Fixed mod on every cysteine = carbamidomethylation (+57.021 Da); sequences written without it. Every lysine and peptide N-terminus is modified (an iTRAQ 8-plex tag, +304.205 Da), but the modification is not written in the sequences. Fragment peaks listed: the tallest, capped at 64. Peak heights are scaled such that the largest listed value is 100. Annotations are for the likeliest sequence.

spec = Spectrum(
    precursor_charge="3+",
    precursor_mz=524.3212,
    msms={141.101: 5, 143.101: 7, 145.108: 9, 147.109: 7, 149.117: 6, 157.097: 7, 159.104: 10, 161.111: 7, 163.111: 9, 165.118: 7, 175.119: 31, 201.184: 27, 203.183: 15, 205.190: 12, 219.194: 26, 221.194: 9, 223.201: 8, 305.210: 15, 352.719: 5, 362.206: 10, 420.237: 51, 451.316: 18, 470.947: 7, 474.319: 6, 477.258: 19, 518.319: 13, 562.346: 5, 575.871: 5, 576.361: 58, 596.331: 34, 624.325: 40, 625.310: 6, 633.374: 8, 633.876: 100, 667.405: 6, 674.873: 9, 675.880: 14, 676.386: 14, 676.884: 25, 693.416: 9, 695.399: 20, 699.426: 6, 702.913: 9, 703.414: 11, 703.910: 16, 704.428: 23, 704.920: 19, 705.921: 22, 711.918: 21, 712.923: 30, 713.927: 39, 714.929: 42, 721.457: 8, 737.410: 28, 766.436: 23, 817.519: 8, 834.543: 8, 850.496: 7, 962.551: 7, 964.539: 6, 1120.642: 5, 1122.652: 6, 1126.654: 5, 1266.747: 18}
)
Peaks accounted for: 175.12 y1, 721.46 y3, 834.54 y4, 474.32 y5^2+, 576.36 y7^2+, 420.24 b1, 477.26 b2, 624.33 b3, 737.41 b4, 850.50 b5, 964.54 b6, 704.43 y3-NH3, 352.72 y3-NH3^2+, 817.52 y4-NH3, 596.33 a3, 518.32 prec-H2O^3+, 305.21 cleaved tag
Candidate: DGFLLNKR
Estimated confidence: 99%
Elemental formula: C57[13C]14H119N19[15N]2O18
Monoisotopic mass: 1569.9452 Da
Precursor mass error: -2.2 ppm
Matched intensity: 34%
Backbone bonds with an ion: 7 of 7
Protein: GrpE protein homolog (PTTT1_LOCUS50417, A0A8J9SWW7)
Protein positions: 137-144
Taxon: Phaeodactylum tricornutum
Order not shown by the fragments: none

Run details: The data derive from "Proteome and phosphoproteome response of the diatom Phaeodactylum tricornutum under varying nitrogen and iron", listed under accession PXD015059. Species of origin: Phaeodactylum tricornutum. The sample: material: cells. Peptides were produced with trypsin as the protease. Mass spectrometer used: LTQ Orbitrap Velos.